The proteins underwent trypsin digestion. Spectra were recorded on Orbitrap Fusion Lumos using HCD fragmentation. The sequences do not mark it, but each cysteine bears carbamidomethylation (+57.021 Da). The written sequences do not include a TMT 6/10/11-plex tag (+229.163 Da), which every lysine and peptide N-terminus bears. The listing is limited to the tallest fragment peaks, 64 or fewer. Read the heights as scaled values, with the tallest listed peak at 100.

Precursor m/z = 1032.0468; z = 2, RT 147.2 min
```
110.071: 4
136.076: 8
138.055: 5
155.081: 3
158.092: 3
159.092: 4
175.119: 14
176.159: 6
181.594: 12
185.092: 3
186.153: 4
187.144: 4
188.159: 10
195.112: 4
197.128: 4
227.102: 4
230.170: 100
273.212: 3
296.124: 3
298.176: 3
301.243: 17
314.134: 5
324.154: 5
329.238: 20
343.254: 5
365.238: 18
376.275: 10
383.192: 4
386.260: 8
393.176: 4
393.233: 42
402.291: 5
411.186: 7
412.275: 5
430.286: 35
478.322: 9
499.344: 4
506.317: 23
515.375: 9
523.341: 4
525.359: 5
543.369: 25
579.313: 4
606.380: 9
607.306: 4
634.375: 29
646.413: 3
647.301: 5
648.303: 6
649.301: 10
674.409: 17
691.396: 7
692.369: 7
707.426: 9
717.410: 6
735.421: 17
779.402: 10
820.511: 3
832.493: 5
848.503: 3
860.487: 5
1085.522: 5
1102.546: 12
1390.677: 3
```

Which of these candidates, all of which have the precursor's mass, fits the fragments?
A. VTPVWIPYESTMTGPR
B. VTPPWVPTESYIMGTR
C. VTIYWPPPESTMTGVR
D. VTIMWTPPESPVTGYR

Choose D, VTIMWTPPESPVTGYR. Count of matched b and y ions: 3 for A, 3 for B, 4 for C and 9 for D.

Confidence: almost certain, 99%
Assignments:
230.17 tag ion
430.29 b(2)
543.37 b(3)
329.24 b(1)
301.24 a(1)
674.41 b(4)
175.12 y(1)
1102.55 y(10)
779.40 y(7)
515.38 a(3)
136.08 Y immonium
411.19 int. PPES
692.37 y(6)
525.36 b(3)-18
412.28 b(2)-18
402.29 a(2)
314.13 int. PES
324.15 int. PPE
860.49 b(5)
832.49 a(5)
1085.52 y(10)-17
607.31 int. PPESPV
159.09 W immonium
298.18 int. PVT
296.12 int. PES-18
158.09 y(1)-17
646.41 a(4)